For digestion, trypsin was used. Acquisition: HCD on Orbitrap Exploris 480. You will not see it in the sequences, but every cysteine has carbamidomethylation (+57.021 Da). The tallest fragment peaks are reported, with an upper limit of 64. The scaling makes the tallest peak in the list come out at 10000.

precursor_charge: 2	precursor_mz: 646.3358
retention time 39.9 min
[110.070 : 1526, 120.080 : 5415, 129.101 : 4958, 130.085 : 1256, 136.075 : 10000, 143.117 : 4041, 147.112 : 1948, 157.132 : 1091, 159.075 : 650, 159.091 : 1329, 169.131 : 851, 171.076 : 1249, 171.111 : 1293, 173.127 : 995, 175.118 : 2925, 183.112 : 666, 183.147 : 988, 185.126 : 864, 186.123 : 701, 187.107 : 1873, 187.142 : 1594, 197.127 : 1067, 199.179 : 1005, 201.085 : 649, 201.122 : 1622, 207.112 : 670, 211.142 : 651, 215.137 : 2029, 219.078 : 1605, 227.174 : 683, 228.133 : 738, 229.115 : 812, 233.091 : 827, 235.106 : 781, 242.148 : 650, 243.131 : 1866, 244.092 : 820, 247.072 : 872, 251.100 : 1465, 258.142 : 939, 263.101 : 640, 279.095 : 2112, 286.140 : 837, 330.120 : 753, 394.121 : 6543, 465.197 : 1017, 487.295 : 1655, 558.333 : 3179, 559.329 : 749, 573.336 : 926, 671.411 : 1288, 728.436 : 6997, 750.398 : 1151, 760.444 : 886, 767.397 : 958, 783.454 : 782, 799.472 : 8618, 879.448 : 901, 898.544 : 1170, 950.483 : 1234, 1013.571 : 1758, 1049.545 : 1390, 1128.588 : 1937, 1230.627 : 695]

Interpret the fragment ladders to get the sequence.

Charge 2+ and m/z 646.3358 put the neutral mass of the precursor at 1290.657 Da.

From the C-terminus, the y series, with water plus one proton (19.018) as its origin:
y1 175.118: +156.100 = R
y 487.295: +312.177 = unidentified residues
y 558.333: +71.038 = A
y 671.411: +113.078 = L/I
y 728.436: +57.025 = G
y 799.472: +71.036 = A
y 898.544: +99.072 = V
y 1013.571: +115.027 = D
y 1128.588: +115.017 = D
Difference between MH+ and the last y ion: 163.08 = Y

Reading the b ions from the N-terminus, with a proton (1.007) as the start:
b2 279.095: +278.088 = a mass that would fit D + Y, or M + M(+15.99)
b3 394.121: +115.026 = D

From these steps alone: YDDVAGLA(312.177 Da)R. Each L may be isoleucine.

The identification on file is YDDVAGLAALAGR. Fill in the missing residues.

ALAG accounts for the 312.177 gap (calc. 312.180).
Whole peptide: calculated 1290.657 Da, measured 1290.657.

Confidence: 99%
What each peak is:
175.12  y(1)
487.30  y(5)
558.33  y(6)
671.41  y(7)
728.44  y(8)
799.47  y(9)
898.54  y(10)
1013.57  y(11)
1128.59  y(12)
279.10  b(2)
394.12  b(3)
251.10  a(2)
143.12  int VA-CO
157.13  int LA-CO
171.11  int VA
185.13  int LA
228.13  int VAG
242.15  int AGL
286.14  int DVA
136.08  imm. Y